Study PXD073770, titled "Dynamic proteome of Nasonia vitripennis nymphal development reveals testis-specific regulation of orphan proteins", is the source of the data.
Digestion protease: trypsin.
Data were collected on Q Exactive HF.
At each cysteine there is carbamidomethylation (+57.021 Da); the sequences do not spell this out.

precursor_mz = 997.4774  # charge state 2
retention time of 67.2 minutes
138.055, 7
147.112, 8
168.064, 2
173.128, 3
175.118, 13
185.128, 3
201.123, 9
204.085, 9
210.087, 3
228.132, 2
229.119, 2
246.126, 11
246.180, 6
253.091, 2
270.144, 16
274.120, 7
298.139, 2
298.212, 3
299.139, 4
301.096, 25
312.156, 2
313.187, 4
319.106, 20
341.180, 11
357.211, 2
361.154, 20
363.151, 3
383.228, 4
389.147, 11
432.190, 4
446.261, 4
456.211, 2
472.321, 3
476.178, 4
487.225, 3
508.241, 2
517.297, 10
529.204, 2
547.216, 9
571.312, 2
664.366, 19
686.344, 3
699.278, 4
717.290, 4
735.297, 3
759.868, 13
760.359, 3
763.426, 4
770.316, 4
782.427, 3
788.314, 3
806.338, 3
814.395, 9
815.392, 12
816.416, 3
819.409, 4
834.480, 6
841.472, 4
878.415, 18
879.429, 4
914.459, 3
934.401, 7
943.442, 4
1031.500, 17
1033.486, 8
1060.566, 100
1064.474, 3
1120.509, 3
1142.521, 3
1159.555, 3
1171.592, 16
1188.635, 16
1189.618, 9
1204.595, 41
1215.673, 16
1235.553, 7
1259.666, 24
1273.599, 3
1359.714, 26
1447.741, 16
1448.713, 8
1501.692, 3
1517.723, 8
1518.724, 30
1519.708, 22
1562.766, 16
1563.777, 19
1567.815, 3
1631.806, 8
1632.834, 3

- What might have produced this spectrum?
  ASCIDSTAQPEAVFAAEVK (confident)

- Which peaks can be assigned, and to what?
  y1: 147.112
y2: 246.180
PEA internal: 298.139
b3-H2O: 301.096
b3: 319.106
y3-H2O: 357.211
SCI internal: 361.154
CID internal: 389.147
b4: 432.190
y4: 446.261
SCID internal: 476.178
y5: 517.297
b5-H2O: 529.204
b5: 547.216
y6: 664.366
b7-H2O: 717.290
b7: 735.297
y7: 763.426
b8-H2O: 788.314
b8: 806.338
y8: 834.480
b9: 934.401
y10: 1060.566
y11-NH3: 1171.592
y11: 1188.635
y12: 1259.666
y14: 1447.741
y15: 1562.766
y15 13C: 1563.777

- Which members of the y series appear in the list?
  y1, y2, y4, y5, y6, y7, y8, y10, y11, y12, y14 and y15.